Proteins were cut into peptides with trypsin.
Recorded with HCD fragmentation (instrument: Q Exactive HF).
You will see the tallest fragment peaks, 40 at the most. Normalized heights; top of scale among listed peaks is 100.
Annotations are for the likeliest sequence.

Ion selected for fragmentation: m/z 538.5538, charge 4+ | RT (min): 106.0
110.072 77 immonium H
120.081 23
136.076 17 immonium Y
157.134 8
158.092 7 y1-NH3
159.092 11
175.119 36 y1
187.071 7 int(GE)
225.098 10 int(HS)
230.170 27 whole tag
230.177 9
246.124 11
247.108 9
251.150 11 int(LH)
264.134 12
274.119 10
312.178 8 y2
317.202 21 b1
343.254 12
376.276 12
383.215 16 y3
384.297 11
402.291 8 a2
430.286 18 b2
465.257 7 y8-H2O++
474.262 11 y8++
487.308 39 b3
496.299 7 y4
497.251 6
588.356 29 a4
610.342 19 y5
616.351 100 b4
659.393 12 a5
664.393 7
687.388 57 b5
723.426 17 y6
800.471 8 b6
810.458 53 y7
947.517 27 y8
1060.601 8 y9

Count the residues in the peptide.
17 residues long.

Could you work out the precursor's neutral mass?
Applying (m/z − 1.00728) × 4 yields 2150.186 Da.

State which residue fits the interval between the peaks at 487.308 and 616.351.
For a gap of 129.043, the match is glutamate (E), with residue mass 129.043.

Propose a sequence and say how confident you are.
(tmt)-SIGEAIQYLHSINIAHR
Confidence: high
Not ruled out: -

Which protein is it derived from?
MAP kinase-activated protein kinase 2 (MAPKAPK2, P49137), residues 169 to 185.